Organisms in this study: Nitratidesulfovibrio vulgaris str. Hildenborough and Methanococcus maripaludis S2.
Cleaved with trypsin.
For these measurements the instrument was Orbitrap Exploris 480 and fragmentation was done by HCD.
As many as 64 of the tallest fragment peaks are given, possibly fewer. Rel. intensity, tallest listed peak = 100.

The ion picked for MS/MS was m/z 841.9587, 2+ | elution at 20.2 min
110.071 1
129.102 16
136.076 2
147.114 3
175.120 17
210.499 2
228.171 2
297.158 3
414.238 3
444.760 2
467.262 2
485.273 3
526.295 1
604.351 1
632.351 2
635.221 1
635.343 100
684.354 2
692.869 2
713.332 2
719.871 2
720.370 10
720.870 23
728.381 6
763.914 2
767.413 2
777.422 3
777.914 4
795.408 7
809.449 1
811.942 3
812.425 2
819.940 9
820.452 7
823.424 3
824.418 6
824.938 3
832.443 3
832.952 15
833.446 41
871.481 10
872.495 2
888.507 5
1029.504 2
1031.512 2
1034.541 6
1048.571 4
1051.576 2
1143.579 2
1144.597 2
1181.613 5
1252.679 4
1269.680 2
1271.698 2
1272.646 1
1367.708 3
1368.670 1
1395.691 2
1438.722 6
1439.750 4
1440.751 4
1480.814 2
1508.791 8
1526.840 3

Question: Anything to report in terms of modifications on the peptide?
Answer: None.

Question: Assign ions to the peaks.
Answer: 175.12 y1 | 635.34 y5 | 888.51 y7 | 444.76 y7++ | 1051.58 y8 | 526.30 y8++ | 1269.68 y10 | 692.87 y11++ | 728.38 y12++ | 777.91 y13++ | 228.17 b2 | 414.24 b4 | 485.27 b5 | 632.35 b6 | 795.41 b7 | 1048.57 b9 | 1508.79 b13 | 871.48 y7-NH3 | 1034.54 y8-NH3 | 1181.61 y9-NH3 | 1252.68 y10-NH3 | 1367.71 y11-NH3 | 684.35 y11-NH3++ | 1438.72 y12-NH3 | 719.87 y12-NH3++ | 467.26 b5-H2O | 604.35 a6 | 767.41 a7 | 1480.81 a13 | 832.95 precursor-H2O++ | 833.45 precursor-NH3++ | 136.08 imm(Y)

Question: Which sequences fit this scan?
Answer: KVADAFYPRPVTYR (high, 99%)

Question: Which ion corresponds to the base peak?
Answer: m/z 635.343: y5, the last 5 residues (PVTYR), charge 1+.

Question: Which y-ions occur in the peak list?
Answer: y1, y5, y7, y8, y10, y11, y12 and y13.